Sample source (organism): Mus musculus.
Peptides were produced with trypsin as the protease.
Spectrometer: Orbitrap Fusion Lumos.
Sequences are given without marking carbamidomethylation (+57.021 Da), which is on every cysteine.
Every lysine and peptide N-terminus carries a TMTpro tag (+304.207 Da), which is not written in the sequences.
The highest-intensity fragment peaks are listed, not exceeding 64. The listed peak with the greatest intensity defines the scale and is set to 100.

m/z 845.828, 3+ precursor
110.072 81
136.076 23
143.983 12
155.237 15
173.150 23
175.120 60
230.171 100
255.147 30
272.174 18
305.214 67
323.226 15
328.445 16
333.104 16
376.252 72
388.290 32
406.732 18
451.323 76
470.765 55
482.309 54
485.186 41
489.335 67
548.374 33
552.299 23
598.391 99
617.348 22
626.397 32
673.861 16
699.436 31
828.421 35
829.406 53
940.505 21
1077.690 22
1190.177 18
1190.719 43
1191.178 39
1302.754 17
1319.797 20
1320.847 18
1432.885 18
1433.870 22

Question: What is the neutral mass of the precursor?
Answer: 2534.462 Da, i.e. (m/z − 1.00728) × 3.

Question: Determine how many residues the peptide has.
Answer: Number of residues: 16.

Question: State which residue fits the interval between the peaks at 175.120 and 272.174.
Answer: Taking the difference yields 97.054, in agreement with proline (P), residue mass 97.053.

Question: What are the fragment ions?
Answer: 175.120 y1 +R, 272.174 y2 +P, 482.309 y4 +PL, 1077.690 y6 +YK, 1319.797 y8 +EL, 1432.885 y9 +L, 376.252 b1 +A, 489.335 b2 +L, 626.397 b3 +H, 406.732 b5++ +GE, 940.505 b6 +Q, 470.765 b6++, 552.299 b7++ +Y, 255.147 y2-NH3, 1302.754 y8-NH3, 598.391 a3, 110.072 immonium H, 136.076 immonium Y, 305.214 tag ion

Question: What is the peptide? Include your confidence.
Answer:
1. ALHGEQYLELYKPLPR | 0.99

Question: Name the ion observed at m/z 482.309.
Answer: What appears at m/z 482.309 is y4, namely the last 4 residues (PLPR), charge 1+.